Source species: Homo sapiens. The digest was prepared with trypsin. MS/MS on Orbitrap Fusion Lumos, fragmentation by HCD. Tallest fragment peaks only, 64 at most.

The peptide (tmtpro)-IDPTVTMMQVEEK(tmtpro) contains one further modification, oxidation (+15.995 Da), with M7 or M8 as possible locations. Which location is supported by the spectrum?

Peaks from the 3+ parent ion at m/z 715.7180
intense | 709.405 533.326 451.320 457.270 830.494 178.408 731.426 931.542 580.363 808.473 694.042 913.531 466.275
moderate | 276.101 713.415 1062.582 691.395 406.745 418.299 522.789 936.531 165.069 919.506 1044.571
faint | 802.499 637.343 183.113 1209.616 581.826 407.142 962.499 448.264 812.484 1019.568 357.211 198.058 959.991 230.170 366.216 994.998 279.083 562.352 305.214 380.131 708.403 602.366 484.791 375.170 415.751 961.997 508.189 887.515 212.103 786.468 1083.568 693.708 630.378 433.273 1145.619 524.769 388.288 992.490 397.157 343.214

For b7 at 1062.582 and y6 at 1083.568, M8 gives a match and placement on M7 gives none. (tmtpro)-IDPTVTMM(ox)QVEEK(tmtpro), modified at M8.

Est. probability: 99%
Ions assigned:
y1: 451.320
y2: 580.363
y3: 709.405
y4: 808.473
y5: 936.531
y6: 1083.568
b1: 418.299
b2: 533.326
b3: 630.378
b4: 731.426
b5: 830.494
b6: 931.542
b7: 1062.582
b8: 1209.616
y2-H2O: 562.352
y3-H2O: 691.395
y5-NH3: 919.506
y6-CH4SO: 1019.568
b4-H2O: 713.415
b5-H2O: 812.484
b6-H2O: 913.531
b7-H2O: 1044.571
b8-CH4SO: 1145.619
a5: 802.499
int M(ox)Q: 276.101
int MM(ox): 279.083
int M(ox)QV: 375.170
int TMM(ox): 380.131
int MM(ox)Q: 407.142
int TMM(ox)Q: 508.189
tag ion: 305.214